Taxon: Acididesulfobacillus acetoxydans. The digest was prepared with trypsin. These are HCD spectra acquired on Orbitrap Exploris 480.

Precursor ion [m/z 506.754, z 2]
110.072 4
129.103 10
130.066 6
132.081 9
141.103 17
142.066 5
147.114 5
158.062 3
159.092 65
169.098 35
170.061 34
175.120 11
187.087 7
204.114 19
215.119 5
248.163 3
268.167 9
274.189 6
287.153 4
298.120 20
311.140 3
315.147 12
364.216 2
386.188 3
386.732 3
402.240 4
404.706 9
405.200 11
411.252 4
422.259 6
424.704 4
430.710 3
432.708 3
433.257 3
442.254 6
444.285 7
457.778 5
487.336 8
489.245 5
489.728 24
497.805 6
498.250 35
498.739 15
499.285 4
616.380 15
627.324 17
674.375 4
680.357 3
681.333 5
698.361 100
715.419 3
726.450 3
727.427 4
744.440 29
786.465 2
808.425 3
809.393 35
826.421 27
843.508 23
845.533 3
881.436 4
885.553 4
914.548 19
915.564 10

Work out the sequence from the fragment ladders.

With a charge of 2+, the precursor at m/z 506.754 amounts to 1011.493 Da as a neutral molecule.

Take water plus a proton (19.018) as the start and read the y series from the C-terminus:
y1 175.120: +156.102 = R
y2 274.189: +99.069 = V
y3 411.252: +137.063 = H
y5 627.324: +216.072 = a mass that would fit D + T, or E + S
y6 698.361: +71.037 = A
y7 826.421: +128.060 = Q
From the final y ion to the full peptide (MH+): 186.08 = W

From a start of one proton (1.007), the b ions read from the N-terminal end:
b2 315.147: +314.140 = a mass that would fit Q + W
b3 386.188: +71.041 = A

Together the steps give WQA{216.072}HVR, with each open stretch written as its mass.

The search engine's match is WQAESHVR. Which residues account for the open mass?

ES weighs 216.075, for the gap of 216.072.
Total: 1011.489 Da calculated, 1011.493 Da from the precursor.

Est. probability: 0.99
Assignments:
- 698.361: y6
- 159.092: Imm-W
- 809.393: y7-NH3
- 826.421: y7
- 298.120: b2-NH3
- 627.324: y5
- 315.147: b2
- 405.200: y7-NH3++
- 175.120: y1
- 404.706: y7-H2O++
- 274.189: y2
- 681.333: y6-NH3
- 287.153: a2
- 110.072: Imm-H
- 411.252: y3
- 680.357: y6-H2O
- 386.188: b3